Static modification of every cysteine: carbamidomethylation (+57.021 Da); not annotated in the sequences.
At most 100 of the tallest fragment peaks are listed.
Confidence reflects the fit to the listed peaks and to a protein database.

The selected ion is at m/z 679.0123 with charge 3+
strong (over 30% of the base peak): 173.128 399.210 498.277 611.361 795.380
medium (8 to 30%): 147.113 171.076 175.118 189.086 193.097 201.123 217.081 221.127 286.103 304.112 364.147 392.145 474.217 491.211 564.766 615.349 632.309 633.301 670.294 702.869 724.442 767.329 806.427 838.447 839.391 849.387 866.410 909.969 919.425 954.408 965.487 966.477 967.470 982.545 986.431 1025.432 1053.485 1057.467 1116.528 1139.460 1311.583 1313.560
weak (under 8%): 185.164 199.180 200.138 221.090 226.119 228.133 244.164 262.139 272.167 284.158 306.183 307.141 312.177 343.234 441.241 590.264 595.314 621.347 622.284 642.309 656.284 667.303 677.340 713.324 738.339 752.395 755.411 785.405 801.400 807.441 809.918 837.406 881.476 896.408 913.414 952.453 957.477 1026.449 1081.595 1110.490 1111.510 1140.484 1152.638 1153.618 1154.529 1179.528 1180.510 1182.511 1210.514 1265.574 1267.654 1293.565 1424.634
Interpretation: TDSIDVHDAVGSNIIVSHR
Est. probability: 0.99
Mods: none | Chemical formula: C85H139N27O31 | Precursor mass error: +1.0 ppm | Bond coverage: 16 of 18 | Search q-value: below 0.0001 | Order not shown by the fragments: T1-D2, S12-N13
Peak annotations:
* 175.118 = y1
* 312.177 = y2
* 399.210 = y3
* 498.277 = y4
* 611.361 = y5
* 306.183 = y5^2
* 724.442 = y6
* 982.545 = y9
* 1081.595 = y10
* 1152.638 = y11
* 1267.654 = y12
* 702.869 = y13^2
* 752.395 = y14^2
* 809.918 = y15^2
* 909.969 = y17^2
* 217.081 = b2
* 304.112 = b3
* 954.408 = b9
* 1053.485 = b10
* 1110.490 = b11
* 1311.583 = b13
* 656.284 = b13^2
* 801.400 = y15-NH3^2
* 286.103 = b3-H2O
* 1179.528 = b12-H2O
* 590.264 = b12-H2O^2
* 1293.565 = b13-H2O
* 189.086 = a2
* 173.128 = int SI-CO
* 200.138 = int NI-CO
* 201.123 = int SI
* 228.133 = int NI

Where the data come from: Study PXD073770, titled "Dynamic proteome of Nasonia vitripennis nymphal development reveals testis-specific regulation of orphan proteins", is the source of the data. Sample organism: Nasonia vitripennis. Protein digestion was performed with trypsin. The mass spectrometer used for acquisition was Q Exactive HF.